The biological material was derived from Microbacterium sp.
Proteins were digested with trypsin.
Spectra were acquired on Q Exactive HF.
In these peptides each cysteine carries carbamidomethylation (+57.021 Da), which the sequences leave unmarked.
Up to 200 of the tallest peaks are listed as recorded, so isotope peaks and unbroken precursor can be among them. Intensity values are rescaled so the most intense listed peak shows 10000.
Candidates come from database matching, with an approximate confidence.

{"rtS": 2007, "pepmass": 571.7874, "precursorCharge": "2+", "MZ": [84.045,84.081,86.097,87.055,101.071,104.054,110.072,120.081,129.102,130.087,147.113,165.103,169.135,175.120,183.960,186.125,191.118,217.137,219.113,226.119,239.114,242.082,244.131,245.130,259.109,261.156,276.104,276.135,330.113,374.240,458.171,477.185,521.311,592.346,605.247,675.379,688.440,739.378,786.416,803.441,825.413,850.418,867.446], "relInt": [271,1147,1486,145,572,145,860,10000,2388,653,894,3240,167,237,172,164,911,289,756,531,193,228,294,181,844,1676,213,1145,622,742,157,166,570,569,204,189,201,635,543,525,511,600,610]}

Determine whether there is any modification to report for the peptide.
Yes. Modification(s): oxidation on M4.

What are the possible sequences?
FQQM[Oxidation]AFLNK
Confidence in the match: 99%
Close rivals: none

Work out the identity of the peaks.
84.045 = imm(Q-NH3), 84.081 = imm(K-NH3), 86.097 = imm(L/I), 87.055 = imm(N), 101.071 = imm(Q), 104.054 = imm(M), 120.081 = imm(F), 129.102 = y1-H2O, 130.087 = y1-NH3, 147.113 = y1, 191.118 = int AF-CO, 219.113 = int AF, 244.131 = y2-NH3, 259.109 = b2-NH3, 261.156 = y2, 276.104 = int QM[Oxidation], 276.135 = b2, 374.240 = y3, 521.311 = y4, 592.346 = y5, 605.247 = b5-NH3, 675.379 = y6-CH4SO, 739.378 = y6, 803.441 = y7-CH4SO, 850.418 = y7-NH3, 867.446 = y7

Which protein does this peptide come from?
DNA gyrase subunit B (gyrB, A0A4Y3QPB6, Microbacterium testaceum), residues 211 to 219 (shared; other genes: 1).

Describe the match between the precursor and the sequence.
By calculation the m/z is 571.7868, which means an error of +1.1 ppm.

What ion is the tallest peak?
That's imm(F) at m/z 120.081, in other words the immonium ion of phenylalanine.

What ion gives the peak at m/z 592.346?
m/z 592.346: y5, the last 5 residues (AFLNK), charge 1+.